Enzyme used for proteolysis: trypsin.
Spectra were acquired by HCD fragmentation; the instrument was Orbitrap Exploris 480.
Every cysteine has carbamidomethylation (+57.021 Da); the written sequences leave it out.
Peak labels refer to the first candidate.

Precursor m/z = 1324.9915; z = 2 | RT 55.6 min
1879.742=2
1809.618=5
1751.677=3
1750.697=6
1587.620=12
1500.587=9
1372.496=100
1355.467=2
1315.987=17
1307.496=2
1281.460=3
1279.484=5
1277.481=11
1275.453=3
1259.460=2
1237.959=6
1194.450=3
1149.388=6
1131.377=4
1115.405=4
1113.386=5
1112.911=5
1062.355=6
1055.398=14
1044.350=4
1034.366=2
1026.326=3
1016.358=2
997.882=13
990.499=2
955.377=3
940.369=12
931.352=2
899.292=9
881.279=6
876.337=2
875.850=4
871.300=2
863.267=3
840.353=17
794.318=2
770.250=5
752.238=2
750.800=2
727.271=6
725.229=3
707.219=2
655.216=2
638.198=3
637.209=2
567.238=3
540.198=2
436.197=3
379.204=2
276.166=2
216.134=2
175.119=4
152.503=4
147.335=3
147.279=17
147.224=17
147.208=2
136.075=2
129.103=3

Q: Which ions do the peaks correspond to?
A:
y1 +R 175.12
y2 +T 276.17
y3 +C 436.20
y4 +M 567.24
y5 +C 727.27
y6 +L 840.35
y7 +D 955.38
y8 +C 1115.41
y9 +C 1275.45
y10 +P 1372.50
y11 +K 1500.59
y11++ 750.80
y12 +S 1587.62
y12++ 794.32
y13 +Y 1750.70
y13++ 875.85
y14 +E 1879.74
y14++ 940.37
y15++ +D 997.88
y16++ +D 1055.40
y17++ +D 1112.91
y18++ +Y 1194.45
y19++ +S 1237.96
y20++ +S 1281.46
b5 540.20
b6 +D 655.22
b7 +D 770.25
b8 +E 899.29
b9 +Y 1062.36
b10 +S 1149.39
b11 +K 1277.48
b15 1809.62
y10-NH3 1355.47
y14-H2O++ 931.35
b6-H2O 637.21
b7-H2O 752.24
b8-H2O 881.28
b9-H2O 1044.35
b10-H2O 1131.38
b11-H2O 1259.46
a8 871.30
a9 1034.37
precursor-H2O++ 1315.99
int SK 216.13
Imm-Y 136.08

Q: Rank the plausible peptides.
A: SSSYDDDEYSKPCCDLCMCTR
Confidence: 0.99
Alternatives: n/a